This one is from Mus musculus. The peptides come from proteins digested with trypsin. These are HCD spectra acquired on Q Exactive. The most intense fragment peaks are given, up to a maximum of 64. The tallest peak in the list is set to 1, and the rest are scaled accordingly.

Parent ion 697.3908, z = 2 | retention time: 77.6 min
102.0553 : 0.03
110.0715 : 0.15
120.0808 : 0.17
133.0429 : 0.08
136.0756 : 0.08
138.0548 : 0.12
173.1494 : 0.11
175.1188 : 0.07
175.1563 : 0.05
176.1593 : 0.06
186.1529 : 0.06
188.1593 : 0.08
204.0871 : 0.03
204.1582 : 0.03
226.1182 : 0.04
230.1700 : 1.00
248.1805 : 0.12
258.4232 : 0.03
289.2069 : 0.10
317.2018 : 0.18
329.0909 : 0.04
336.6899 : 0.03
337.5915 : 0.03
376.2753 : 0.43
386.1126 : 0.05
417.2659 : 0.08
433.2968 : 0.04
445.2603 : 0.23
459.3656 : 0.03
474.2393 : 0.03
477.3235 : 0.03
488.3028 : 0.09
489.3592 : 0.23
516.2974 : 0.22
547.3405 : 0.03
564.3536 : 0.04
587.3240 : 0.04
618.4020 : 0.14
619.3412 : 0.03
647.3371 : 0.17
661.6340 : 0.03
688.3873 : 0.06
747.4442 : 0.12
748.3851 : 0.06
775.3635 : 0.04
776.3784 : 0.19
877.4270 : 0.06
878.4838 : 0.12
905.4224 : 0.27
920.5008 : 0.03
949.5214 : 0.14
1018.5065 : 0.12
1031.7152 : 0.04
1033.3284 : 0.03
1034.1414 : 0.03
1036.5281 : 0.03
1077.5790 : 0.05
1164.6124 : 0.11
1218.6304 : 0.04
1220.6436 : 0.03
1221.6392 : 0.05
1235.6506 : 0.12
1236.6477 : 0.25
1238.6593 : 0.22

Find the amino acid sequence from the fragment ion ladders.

Precursor at m/z 697.3908 and 2+, hence neutral mass 1392.767 Da.

Reading the y ions from the C-terminus, with water plus a proton (19.018) as the start:
y1 376.2753: +357.2575 = K(+229.16)
y2 489.3592: +113.0839 = L/I
y3 618.4020: +129.0428 = E
y4 747.4442: +129.0422 = E
y5 878.4838: +131.0396 = M
y6 949.5214: +71.0376 = A
y7 1077.5790: +128.0576 = Q
Gap between the last y ion and the whole peptide (MH+): 316.20 = S with the terminal +229.16

b series, read from the N-terminus, beginning at a proton (1.007):
b1 317.2018: +316.1945 = S with the terminal +229.16
b2 445.2603: +128.0585 = Q
b3 516.2974: +71.0371 = A
b4 647.3371: +131.0397 = M
b5 776.3784: +129.0413 = E
b6 905.4224: +129.0440 = E
b7 1018.5065: +113.0841 = L/I
The whole peptide (MH+ - H2O) lies 357.26 above the last b ion, matching K(+229.16)

The match is the peptide (+229.16)-SQAMEELK(+229.16). Its calculated mass is 1392.769 Da. The steps do not tell L from I, so the letters chosen there are not shown by the ladders.

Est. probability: 0.99
Peaks accounted for:
m/z 102.06: imm E
m/z 230.17: whole tag
m/z 289.21: a1
m/z 317.20: b1
m/z 376.28: y1
m/z 417.27: a2
m/z 445.26: b2
m/z 488.30: a3
m/z 489.36: y2
m/z 516.30: b3
m/z 618.40: y3
m/z 619.34: a4
m/z 647.34: b4
m/z 688.39: parent-18^2
m/z 747.44: y4
m/z 748.39: a5
m/z 776.38: b5
m/z 877.43: a6
m/z 878.48: y5
m/z 905.42: b6
m/z 949.52: y6
m/z 1018.51: b7
m/z 1077.58: y7